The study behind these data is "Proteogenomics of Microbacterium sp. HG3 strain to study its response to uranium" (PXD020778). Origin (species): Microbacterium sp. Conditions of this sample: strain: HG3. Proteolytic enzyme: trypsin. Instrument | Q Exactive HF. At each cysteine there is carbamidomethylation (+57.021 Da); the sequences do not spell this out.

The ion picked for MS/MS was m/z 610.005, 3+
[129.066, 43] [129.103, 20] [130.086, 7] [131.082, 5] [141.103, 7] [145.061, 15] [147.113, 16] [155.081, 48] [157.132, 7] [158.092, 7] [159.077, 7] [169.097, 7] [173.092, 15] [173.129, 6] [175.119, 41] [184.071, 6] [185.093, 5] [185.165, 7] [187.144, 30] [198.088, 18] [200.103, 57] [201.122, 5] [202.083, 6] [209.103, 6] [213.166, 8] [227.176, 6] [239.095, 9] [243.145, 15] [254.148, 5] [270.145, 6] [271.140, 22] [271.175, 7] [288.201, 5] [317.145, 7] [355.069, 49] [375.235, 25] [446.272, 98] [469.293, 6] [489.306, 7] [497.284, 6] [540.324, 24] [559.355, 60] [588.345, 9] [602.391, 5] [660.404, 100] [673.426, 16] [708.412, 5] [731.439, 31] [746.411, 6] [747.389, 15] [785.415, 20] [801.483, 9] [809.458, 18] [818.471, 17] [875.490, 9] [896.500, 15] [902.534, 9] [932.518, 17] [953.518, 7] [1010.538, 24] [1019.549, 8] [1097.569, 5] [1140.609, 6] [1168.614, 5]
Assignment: AGAALRPATSGGSATIASLR (70%); or AGAAIRPATSGGSATIASLR (30%)
Measured neutral mass: 1826.993 Da
Ion assignments (top candidate): 129.066 [b2] | 131.082 [int. SA-CO] | 141.103 [int. PA-CO] | 145.061 [int. SG] | 155.081 [int. AT-H2O] | 158.092 [y1-NH3] | 159.077 [int. SA] | 169.097 [int. PA] | 173.092 [int. AT] | 173.129 [int. SL-CO] | 175.119 [y1] | 184.071 [int. SGG-H2O] | 200.103 [b3] | 201.122 [int. SL] | 202.083 [int. SGG] | 243.145 [a4] | 270.145 [int. PAT] | 271.140 [b4] | 271.175 [y2-NH3] | 288.201 [y2] | 317.145 [int. ATSG] | 375.235 [y3] | 446.272 [y4] | 540.324 [b6] | 559.355 [y5] | 660.404 [y6] | 708.412 [b8] | 731.439 [y7] | 809.458 [b9] | 818.471 [y8] | 875.490 [y9] | 896.500 [b10] | 932.518 [y10] | 953.518 [b11] | 1010.538 [b12] | 1019.549 [y11] | 1097.569 [b13] | 1140.609 [a14] | 1168.614 [b14]